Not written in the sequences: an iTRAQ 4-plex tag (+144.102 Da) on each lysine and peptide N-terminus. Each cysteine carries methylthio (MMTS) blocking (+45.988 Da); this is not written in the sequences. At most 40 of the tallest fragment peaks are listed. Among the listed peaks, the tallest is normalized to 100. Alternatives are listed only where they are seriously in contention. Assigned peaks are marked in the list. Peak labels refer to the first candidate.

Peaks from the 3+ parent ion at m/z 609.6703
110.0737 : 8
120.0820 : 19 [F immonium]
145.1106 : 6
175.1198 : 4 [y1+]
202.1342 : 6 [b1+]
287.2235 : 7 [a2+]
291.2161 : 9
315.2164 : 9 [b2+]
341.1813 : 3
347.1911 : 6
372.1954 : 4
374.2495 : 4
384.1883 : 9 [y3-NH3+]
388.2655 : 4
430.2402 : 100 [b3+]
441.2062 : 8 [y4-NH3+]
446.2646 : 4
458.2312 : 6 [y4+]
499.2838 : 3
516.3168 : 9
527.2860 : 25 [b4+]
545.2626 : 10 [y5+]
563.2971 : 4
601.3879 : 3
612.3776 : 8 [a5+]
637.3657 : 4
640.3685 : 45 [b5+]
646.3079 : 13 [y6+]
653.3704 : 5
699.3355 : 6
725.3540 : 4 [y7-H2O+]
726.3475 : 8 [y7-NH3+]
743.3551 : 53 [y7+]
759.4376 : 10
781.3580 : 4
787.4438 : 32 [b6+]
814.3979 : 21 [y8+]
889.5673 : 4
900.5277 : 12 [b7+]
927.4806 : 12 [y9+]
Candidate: GIDPIFLLAPTSGPER
ID confidence: very high
Lower-ranked matches: none in contention
Formula: C81[13C]3H135N20[15N]O24
Calculated mass: 1826.0060 Da
Explained intensity: 80%
Backbone bonds with an ion: 13 of 15
From protein: Tryptophan synthase alpha chain (trpA, B5EK17)
Measured neutral mass: 1825.989 Da

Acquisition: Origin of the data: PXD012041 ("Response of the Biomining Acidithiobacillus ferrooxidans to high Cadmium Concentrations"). Sample: Acidithiobacillus ferrooxidans ATCC 53993. Conditions of this sample: strain: ATCC 53993; material: cells; itraq mix: control (114), adapted to 100 mM CdSO4 (115), 60 min shock in 75 mM CdSO4 (116). The enzyme used for digestion was trypsin. Mass spectrometer used: TripleTOF 5600.